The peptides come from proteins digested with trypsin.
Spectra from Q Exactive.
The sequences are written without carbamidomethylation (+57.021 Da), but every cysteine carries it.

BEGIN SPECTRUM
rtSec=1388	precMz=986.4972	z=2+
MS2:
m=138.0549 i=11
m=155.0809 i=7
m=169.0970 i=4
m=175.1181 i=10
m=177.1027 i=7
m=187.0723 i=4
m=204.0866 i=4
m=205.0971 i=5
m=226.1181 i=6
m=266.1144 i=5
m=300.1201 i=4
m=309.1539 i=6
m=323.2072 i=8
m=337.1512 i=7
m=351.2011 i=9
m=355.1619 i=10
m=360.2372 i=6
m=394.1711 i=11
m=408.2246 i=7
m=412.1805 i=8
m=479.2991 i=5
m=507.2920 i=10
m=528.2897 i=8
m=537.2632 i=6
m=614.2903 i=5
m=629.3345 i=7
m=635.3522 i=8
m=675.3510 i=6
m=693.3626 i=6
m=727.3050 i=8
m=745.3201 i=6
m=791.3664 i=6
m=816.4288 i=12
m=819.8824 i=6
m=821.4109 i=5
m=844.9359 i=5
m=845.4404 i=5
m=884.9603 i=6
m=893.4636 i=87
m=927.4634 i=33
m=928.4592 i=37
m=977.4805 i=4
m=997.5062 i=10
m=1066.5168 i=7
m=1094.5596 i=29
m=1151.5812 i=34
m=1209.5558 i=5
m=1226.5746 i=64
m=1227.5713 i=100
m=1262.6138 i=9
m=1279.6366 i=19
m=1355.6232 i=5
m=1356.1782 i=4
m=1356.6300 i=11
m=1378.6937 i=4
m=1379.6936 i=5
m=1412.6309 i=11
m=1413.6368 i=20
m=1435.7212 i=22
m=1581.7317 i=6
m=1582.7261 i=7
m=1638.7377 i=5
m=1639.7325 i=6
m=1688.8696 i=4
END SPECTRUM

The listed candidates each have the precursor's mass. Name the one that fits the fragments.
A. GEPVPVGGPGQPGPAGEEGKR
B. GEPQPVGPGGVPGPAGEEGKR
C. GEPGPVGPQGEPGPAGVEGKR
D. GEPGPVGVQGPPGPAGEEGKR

D
Number of matched b and y ions: 10 for A, 9 for B, 10 for C and 17 for D.

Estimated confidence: very high
Matched peaks:
893.4636,y19²⁺
1151.5812,y12
1094.5596,y11
1435.7212,y15
1279.6366,y13
816.4288,y17²⁺
997.5062,y10
507.2920,int(PGPVGV)
355.1619,int(PAGE)
175.1181,y1
1262.6138,y13-NH3
351.2011,int(PGPV)
408.2246,int(PGPVG)
226.1181,int(GPA)
693.3626,b8
884.9603,y19-NH3²⁺
537.2632,b6
675.3510,y6
309.1539,int(GPPG)
360.2372,y3
845.4404,y18²⁺ 13C
1379.6936,y14 13C
266.1144,b3-H2O
844.9359,y18²⁺
821.4109,b9
977.4805,p-H2O²⁺
187.0723,b2
1688.8696,y18
1378.6937,y14